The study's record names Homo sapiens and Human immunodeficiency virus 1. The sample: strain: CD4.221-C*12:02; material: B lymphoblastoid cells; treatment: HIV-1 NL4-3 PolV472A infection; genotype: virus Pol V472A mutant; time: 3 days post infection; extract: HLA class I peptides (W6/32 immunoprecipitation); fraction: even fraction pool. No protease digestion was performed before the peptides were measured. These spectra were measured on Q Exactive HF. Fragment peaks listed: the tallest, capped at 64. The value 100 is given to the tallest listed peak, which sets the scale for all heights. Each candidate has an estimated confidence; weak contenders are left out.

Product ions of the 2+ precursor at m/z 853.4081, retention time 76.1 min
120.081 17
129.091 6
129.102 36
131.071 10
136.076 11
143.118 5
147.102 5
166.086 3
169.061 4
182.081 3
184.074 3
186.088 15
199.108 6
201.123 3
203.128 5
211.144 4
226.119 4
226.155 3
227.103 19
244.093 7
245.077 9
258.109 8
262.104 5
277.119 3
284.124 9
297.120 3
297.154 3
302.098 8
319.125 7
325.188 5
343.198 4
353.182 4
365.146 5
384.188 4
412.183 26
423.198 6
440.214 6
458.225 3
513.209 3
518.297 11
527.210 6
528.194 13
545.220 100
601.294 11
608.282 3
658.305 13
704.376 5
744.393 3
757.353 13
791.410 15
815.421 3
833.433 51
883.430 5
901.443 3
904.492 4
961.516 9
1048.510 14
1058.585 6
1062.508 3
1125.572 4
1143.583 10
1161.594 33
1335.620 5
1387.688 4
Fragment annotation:
mz,ion
545.220,y_5
1161.594,b_10
412.183,PEGQ internal
227.103,PE internal
120.081,immonium F
186.088,GQ internal
1048.510,b_9
528.194,y_5-NH3
658.305,y_6
518.297,KEFL internal
1143.583,b_10-H2O
284.124,PEG internal
245.077,y_2-NH3
302.098,y_3-NH3
258.109,b_3
244.093,y_2-H2O
319.125,y_3
199.108,PE-CO internal
440.214,b_5-H2O
527.210,y_5-H2O
1335.620,y_11
262.104,y_2
883.430,b_8-H2O
1387.688,b_12
353.182,b_4-H2O
211.144,LP internal
201.123,LS internal
1062.508,y_9
277.119,EF internal
901.443,b_8
458.225,b_5
Suggested sequence: EAGLSWKEFLPEGQD, almost certain
Chemical formula: C77H112N18O26 | Bonds covered: 9 of 14 | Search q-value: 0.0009 | Protein: Eukaryotic translation initiation factor 4 gamma 1 (EIF4G1, Q04637) | Taxon: Homo sapiens | Neutral mass: 1704.802 Da